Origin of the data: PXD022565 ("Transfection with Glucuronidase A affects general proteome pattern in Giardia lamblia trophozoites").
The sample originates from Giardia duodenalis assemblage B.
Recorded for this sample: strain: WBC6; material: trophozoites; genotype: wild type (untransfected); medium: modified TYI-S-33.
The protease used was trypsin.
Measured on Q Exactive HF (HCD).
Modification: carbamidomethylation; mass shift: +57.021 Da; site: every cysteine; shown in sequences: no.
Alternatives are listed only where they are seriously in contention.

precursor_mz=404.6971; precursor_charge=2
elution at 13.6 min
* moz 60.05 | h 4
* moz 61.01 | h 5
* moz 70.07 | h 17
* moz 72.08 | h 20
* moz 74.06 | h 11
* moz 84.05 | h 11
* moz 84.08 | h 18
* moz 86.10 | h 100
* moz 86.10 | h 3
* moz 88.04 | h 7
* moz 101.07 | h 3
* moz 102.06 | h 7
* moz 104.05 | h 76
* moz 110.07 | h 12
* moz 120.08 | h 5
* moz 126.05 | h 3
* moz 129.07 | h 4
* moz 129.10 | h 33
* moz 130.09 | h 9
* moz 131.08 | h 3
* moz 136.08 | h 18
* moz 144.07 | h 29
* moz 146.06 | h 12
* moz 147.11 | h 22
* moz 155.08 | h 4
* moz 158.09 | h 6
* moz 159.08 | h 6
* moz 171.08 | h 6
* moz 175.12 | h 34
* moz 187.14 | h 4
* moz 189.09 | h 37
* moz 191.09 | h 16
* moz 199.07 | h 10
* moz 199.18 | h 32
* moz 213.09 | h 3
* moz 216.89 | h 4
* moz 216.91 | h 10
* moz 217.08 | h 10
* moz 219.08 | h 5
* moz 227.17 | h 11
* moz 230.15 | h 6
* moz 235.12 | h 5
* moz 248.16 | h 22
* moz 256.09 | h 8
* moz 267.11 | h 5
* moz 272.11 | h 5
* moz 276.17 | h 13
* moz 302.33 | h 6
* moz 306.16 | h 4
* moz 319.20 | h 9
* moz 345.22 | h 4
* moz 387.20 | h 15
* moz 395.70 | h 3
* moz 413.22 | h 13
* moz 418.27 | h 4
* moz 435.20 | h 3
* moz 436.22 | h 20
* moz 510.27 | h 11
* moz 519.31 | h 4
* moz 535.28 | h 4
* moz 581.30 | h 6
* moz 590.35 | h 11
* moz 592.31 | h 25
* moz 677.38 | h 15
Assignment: DTGVGMTK
Probability: 99%
Other contenders: none
Mods: none
Elemental formula: C32H57N9O13S
Mass error: -0.0 ppm
Matched intensity: 40%
Backbone bonds with an ion: 4 of 7
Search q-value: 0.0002
Order taken from the database: D1-T2, G3-V4, G5-M6
Matched peaks:
imm. V	72.08
imm. T	74.06
imm. K-NH3	84.08
a1	88.04
imm. M	104.05
y1-H2O	129.10
y1-NH3	130.09
y1	147.11
a2	189.09
b2-H2O	199.07
b2	217.08
y2-H2O	230.15
y2	248.16
b3-H2O	256.09
p-H2O^2	395.70
y4	436.22
y6	592.31
Looks chimeric with: MSATVATK (2+, m/z 404.72): b2 219.08, y3 319.20, y4 418.27, y5 519.31, y6 590.35, y7 677.38